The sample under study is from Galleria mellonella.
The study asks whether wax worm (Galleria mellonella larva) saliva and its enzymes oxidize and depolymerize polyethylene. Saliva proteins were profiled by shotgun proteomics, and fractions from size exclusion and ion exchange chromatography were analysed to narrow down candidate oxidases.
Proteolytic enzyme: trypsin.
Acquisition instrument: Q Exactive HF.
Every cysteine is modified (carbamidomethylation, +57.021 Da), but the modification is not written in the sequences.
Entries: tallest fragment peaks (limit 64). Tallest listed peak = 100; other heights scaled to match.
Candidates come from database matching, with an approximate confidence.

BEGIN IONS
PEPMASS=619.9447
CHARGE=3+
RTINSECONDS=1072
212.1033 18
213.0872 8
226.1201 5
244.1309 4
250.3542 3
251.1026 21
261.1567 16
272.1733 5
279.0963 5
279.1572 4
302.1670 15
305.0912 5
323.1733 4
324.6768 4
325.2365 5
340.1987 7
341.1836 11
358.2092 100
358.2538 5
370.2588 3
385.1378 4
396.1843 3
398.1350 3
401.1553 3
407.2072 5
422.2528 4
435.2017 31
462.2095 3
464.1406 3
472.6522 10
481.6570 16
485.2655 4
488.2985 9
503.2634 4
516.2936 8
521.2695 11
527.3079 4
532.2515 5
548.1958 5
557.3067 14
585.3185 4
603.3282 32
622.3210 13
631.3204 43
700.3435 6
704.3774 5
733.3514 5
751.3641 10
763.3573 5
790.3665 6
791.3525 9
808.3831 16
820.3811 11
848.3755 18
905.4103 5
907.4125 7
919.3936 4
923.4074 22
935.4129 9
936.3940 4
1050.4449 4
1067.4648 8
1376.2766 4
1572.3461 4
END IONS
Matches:
1. DYRPVCGSN(+0.98)GETYPNK	99%
PTMs: deamidation on N9 | Monoisotopic mass: 1856.7999 Da | Precursor mass error: +6.6 ppm | Cleavages seen: 13 of 15 | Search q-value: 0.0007 | From protein: Serine protease inhibitor dipetalogastin-like (LOC113516003, A0A6J1WUP5)
Fragment assignments:
212.1033 → PN internal
244.1309 → y2-NH3+
251.1026 → a2+
261.1567 → y2+
279.0963 → b2+
305.0912 → CGS internal
340.1987 → y3-H2O+
341.1836 → y3-NH3+
358.2092 → y3+
396.1843 → b6++
407.2072 → a3+
435.2017 → b3+
462.2095 → y8++
503.2634 → y4-H2O+
516.2936 → YRPV internal
521.2695 → y4+
532.2515 → b4+
603.3282 → a5+
622.3210 → y5+
631.3204 → b5+
733.3514 → y6-H2O+
751.3641 → y6+
763.3573 → a6+
790.3665 → y14++
791.3525 → b6+
808.3831 → y7+
820.3811 → a7+
848.3755 → b7+
905.4103 → y8-H2O+
907.4125 → a8+
923.4074 → y8+
935.4129 → b8+
1050.4449 → b9+
1067.4648 → y10+